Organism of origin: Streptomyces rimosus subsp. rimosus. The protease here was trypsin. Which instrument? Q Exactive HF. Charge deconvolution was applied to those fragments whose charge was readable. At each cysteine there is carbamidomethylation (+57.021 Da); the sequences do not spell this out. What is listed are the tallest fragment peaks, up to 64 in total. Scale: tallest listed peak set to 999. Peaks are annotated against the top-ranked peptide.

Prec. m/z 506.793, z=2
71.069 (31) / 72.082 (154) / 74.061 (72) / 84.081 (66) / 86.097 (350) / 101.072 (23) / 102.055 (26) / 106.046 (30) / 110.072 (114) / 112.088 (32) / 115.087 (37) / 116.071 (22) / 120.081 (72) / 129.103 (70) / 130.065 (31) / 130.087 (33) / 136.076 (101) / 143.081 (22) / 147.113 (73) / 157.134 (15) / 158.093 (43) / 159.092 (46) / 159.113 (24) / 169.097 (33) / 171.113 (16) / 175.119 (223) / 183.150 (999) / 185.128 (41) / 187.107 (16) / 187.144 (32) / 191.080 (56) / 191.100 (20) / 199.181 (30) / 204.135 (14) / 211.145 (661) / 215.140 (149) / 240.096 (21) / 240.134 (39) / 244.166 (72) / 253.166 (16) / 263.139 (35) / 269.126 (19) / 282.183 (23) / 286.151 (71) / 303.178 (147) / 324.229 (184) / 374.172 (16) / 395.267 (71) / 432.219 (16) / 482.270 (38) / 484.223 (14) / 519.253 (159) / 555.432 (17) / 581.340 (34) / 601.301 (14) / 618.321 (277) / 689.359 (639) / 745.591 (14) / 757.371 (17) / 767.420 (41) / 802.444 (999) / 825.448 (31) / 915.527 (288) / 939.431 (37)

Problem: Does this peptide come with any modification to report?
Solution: None to report.

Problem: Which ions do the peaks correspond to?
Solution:
72.082	imm(V)
86.097	imm(L/I)
101.072	imm(Q)
102.055	imm(E)
112.088	imm(R-17)
157.134	int. LA-28
158.093	y1-17
159.113	int. VS-28
169.097	int. VS-18
171.113	int. AV
175.119	y1
183.150	a2
185.128	int. LA
187.107	int. VS
211.145	b2
286.151	y2-17
303.178	y2
324.229	b3
395.267	b4
432.219	y3
519.253	y4
601.301	y5-17
618.321	y5
689.359	y6
802.444	y7
915.527	y8

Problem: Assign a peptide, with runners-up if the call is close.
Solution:
1. PLLAVSEQR: confident, 99%

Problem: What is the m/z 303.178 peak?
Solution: The peak at m/z 303.178 is y2: the last 2 residues (QR), charge 1+.

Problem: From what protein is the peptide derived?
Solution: Fructose-bisphosphate aldolase (fba2, A0ABY3Z4Z8), residues 108 to 116.

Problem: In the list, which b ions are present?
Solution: b2, b3 and b4.